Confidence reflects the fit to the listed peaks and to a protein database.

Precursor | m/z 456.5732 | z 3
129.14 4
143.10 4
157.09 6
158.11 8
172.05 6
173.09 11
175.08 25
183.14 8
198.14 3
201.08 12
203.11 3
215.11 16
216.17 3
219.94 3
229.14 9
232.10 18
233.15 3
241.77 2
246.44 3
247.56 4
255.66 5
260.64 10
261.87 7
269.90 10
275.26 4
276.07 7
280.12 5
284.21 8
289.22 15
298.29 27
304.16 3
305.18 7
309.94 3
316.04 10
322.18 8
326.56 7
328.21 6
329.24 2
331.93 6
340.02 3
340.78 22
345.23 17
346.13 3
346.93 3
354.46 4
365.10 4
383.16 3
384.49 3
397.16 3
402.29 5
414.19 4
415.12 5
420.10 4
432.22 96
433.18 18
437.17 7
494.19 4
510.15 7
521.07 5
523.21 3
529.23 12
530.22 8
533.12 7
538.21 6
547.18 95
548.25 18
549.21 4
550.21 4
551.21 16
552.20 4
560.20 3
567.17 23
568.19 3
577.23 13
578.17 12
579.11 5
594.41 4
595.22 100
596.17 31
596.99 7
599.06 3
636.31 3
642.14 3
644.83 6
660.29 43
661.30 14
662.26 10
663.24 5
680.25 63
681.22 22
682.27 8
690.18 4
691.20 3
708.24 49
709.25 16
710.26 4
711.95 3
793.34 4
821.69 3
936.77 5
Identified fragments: none made
Possible peptides: no reliable match
Measured neutral mass: 1366.698 Da

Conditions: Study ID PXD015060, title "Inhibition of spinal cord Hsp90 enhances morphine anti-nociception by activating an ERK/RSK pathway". The sample is from Mus musculus. Recorded for this sample: material: spinal cord lysate; extract: SDS-PAGE gel slice, in-gel trypsin digest. The instrument was Orbitrap Fusion Lumos. Fragments were measured at unit resolution, so match them within 0.5 m/z.